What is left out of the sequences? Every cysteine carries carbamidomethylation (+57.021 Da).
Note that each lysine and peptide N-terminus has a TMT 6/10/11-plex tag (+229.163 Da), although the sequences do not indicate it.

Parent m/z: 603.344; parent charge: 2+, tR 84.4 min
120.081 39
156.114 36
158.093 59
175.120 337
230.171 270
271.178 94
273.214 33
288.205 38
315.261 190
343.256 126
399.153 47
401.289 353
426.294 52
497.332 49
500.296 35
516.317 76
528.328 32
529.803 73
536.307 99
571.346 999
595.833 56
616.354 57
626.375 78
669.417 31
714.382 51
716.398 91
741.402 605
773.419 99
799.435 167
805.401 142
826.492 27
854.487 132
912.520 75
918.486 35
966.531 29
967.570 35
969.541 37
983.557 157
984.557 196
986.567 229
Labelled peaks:
  175.120 y1
  288.205 y2
  401.289 y3
  516.317 y4
  716.398 y6
  343.256 b1
  805.401 b5
  918.486 b6
  158.093 y1-NH3
  271.178 y2-NH3
  799.435 y7-CH4SO
  426.294 b2-CH4SO
  497.332 b3-CH4SO
  626.375 b4-CH4SO
  741.402 b5-CH4SO
  854.487 b6-CH4SO
  967.570 b7-CH4SO
  315.261 a1
  571.346 precursor-CH4SO 2+
  230.171 intact tag
Interpretation: LM(+15.99)AEDILR (confidence 99%)
PTMs: oxidation on M2
Share of listed intensity explained: 73%
Bond coverage: 6 of 7
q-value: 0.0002
Source protein: Rubrerythrin (Dhaf_2235, B8FSQ7)
Protein positions: 113-120
Stretches of unproven order: A3-E4

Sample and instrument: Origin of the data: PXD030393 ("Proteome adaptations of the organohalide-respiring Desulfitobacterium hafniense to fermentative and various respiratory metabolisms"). Sample: Desulfitobacterium hafniense DCB-2. Sample details: strain: DCB-2; material: cells; extract: OFF-Gel peptide fraction; fraction: 02. Enzymatic digestion was performed using trypsin. Recorded with HCD fragmentation (instrument: Orbitrap Fusion Lumos).